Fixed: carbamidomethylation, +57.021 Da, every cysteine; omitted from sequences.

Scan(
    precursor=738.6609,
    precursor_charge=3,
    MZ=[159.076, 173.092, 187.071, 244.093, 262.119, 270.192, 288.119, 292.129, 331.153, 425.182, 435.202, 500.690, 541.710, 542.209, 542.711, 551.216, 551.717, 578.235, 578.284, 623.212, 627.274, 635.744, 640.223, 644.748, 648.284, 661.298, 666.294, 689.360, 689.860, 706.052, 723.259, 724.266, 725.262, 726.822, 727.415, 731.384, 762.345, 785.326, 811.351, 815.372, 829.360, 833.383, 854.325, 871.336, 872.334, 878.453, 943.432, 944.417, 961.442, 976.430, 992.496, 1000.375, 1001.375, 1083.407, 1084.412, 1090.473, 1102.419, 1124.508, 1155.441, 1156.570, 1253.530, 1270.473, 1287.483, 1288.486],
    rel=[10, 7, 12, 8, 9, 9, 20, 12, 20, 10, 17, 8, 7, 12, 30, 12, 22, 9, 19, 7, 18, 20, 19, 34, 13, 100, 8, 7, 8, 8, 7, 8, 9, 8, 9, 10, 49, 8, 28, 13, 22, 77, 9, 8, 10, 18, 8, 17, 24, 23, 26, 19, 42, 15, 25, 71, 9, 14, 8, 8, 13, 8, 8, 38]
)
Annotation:
y3 +CQK 435.202
y5 +PE 661.298
y5(2+) 331.153
y6 +T 762.345
y7 +A 833.383
y8 +Q 961.442
y9 +Y 1124.508
b2 +RI 270.192
b5 +S(ph)QT 666.294
b6 +Y 829.360
b7 +F 976.430
b8 +N 1090.473
b9 +Y 1253.530
b9(2+) 627.274
b11(2+) +QA 726.822
y7-H2O 815.372
y8-H2O 943.432
y8-NH3 944.417
b5-H2O 648.284
b6-H3PO4 731.384
b6-H2O 811.351
b7-H3PO4 878.453
b8-H3PO4 992.496
b9-H3PO4(2+) 578.284
int(AT) 173.092
int(FN) 262.119
int(YQ) 292.129
int(YFN) 425.182
Peptide call: RIS(ph)QTYFNYQATPECQK (fairly confident, 95%)
PTMs: phosphorylation on S3
Chemical formula: C93H141N26O33PS
Calculated mass: 2212.9613 Da
Precursor mass error: -0.2 ppm
Neutral mass: 2212.961 Da

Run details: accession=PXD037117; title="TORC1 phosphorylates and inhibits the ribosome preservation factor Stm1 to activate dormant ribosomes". Species listed for the study: Saccharomyces cerevisiae and Homo sapiens. The sample: extract: phosphopeptides (Fe(III)-IMAC enrichment). The data come from Orbitrap Fusion Lumos.